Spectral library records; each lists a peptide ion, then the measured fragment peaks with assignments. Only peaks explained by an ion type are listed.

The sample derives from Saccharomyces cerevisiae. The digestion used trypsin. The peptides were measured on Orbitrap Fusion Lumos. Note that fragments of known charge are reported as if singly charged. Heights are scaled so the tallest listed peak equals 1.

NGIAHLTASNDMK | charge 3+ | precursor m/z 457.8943
(181.108,0.15)[int. AH-CO] (202.082,0.08)[int. SN]
(209.103,0.73)[int. AH] (223.155,0.07)[int. HL-CO]
(230.077,0.08)[int. ND] (251.151,0.15)[int. HL]
(278.154,0.81)[y2] (285.156,0.13)[b3]
(317.109,0.17)[int. SND] (322.188,0.30)[int. IAH]
(379.210,0.07)[int. GIAH] (393.181,0.13)[y3]
(423.235,0.08)[int. AHLT] (490.197,0.09)[y4-NH3]
(507.224,0.18)[y4] (576.246,0.09)[y5-H2O]
(594.256,0.65)[y5] (665.293,0.67)[y6]
(748.328,0.09)[y7-H2O] (766.341,0.94)[y7]
(861.414,0.09)[y8-H2O] (879.425,1.00)[y8]
(1016.485,0.37)[y9] (1087.521,0.49)[y10]
Assignment confidence: secure